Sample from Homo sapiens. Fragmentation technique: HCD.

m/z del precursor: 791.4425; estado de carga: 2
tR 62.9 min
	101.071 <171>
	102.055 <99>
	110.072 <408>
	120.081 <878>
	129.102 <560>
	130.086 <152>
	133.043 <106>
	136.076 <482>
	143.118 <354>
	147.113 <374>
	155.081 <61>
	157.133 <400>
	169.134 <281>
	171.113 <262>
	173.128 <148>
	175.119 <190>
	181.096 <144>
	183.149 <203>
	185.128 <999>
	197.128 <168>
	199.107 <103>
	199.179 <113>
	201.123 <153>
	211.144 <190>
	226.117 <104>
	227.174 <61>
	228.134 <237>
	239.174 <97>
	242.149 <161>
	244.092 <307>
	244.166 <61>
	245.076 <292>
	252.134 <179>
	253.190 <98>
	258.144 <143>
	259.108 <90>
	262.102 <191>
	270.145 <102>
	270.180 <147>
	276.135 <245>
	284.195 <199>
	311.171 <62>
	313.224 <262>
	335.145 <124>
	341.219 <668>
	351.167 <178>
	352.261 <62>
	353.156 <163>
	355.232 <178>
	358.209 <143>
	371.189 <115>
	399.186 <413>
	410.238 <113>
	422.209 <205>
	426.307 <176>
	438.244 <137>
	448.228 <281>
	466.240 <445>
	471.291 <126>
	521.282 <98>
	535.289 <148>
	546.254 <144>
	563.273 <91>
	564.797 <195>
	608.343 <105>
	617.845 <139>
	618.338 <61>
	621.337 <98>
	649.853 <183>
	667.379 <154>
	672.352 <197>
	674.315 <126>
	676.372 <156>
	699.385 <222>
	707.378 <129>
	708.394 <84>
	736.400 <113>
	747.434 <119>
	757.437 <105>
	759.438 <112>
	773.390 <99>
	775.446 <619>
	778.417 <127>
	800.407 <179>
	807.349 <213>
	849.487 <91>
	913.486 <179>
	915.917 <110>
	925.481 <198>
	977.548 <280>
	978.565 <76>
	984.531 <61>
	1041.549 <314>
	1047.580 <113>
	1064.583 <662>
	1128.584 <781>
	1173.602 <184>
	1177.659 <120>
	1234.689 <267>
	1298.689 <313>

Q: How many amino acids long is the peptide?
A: A total of 16 residues.

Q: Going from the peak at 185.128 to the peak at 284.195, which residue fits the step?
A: A gap of 99.067 fits valine (V), residue mass 99.068.

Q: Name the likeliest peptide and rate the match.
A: IAVGISGAIQHLAGM(+15.99)K
How sure: very high, 99%

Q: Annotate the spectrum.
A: 185.128 = b(2); 1128.584 = y(11); 341.219 = b(4); 1064.583 = y(11)-CH4SO; 129.102 = y(1)-H2O; 110.072 = immonium H; 157.133 = a(2); 147.113 = y(1); 1041.549 = y(10); 1298.689 = y(13); 977.548 = y(10)-CH4SO; 1234.689 = y(13)-CH4SO; 313.224 = a(4); 228.134 = internal-AVG; 699.385 = y(14)^2+; 422.209 = y(4); 284.195 = b(3); 672.352 = y(6); 564.797 = y(11)^2+; 649.853 = y(13)^2+; 913.486 = y(8); 800.407 = y(7); 351.167 = y(3); 101.071 = immonium Q; 242.149 = internal-GAI; 667.379 = y(14)-CH4SO^2+; 130.086 = y(1)-NH3; 535.289 = y(5); 270.180 = internal-VGI; 258.144 = internal-GIS; 358.209 = y(4)-CH4SO; 617.845 = y(13)-CH4SO^2+; 471.291 = y(5)-CH4SO; 1047.580 = b(11); 521.282 = y(10)^2+; 621.337 = y(12)^2+; 984.531 = y(9)

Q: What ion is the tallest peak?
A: m/z 185.128 is labelled b(2), which refers to the first 2 residues (IA), charge 1+.

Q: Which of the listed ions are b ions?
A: b2, b3, b4 and b11.

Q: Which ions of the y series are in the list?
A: y1, y3, y4, y5, y6, y7, y8, y9, y10, y11, y12, y13 and y14.

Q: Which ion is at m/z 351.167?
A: The ion y(3) accounts for m/z 351.167: the last 3 residues (GMK), charge 1+.